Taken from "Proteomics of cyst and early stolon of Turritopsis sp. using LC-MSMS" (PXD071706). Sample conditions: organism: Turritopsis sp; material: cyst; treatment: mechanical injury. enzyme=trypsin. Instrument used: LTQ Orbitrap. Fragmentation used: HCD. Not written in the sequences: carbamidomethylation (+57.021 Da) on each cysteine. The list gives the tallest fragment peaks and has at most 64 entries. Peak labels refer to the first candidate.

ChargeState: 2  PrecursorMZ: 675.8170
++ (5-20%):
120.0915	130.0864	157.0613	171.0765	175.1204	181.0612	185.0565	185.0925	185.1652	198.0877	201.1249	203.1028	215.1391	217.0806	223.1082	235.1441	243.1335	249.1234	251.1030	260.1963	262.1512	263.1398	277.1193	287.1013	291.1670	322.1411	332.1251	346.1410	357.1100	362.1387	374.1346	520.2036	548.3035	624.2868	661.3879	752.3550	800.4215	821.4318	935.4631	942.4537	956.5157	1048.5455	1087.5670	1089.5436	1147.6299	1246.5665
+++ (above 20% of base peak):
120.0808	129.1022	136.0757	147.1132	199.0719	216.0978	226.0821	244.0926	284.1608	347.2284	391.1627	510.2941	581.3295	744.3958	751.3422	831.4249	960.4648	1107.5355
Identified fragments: F immonium at 120.0808 | y1-18 at 129.1022 | y1-17 at 130.0864 | Y immonium at 136.0757 | y1 at 147.1132 | internal ES-18 at 199.0719 | internal SL at 201.1249 | a2 at 216.0978 | internal ES at 217.0806 | internal SY-28 at 223.1082 | b2-18 at 226.0821 | b2 at 244.0926 | internal EF-28 at 249.1234 | internal SY at 251.1030 | y2 at 260.1963 | internal EF at 277.1193 | y5^2 at 291.1670 | internal SYA at 322.1411 | y3 at 347.2284 | b3-17 at 374.1346 | b3 at 391.1627 | y4 at 510.2941 | b4 at 520.2036 | y5 at 581.3295 | y6 at 744.3958 | y7 at 831.4249 | y8-18 at 942.4537 | y8 at 960.4648 | y9 at 1107.5355
Proposed peptide: NEFESYAYSLK - 99%
PTMs: none
Formula: C62H87N13O21
Precursor error: +4.1 ppm
Intensity explained: 73%
Bonds covered: 9 of 10
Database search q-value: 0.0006
Precursor neutral mass: 1349.619 Da
Order not shown by the fragments: N1-E2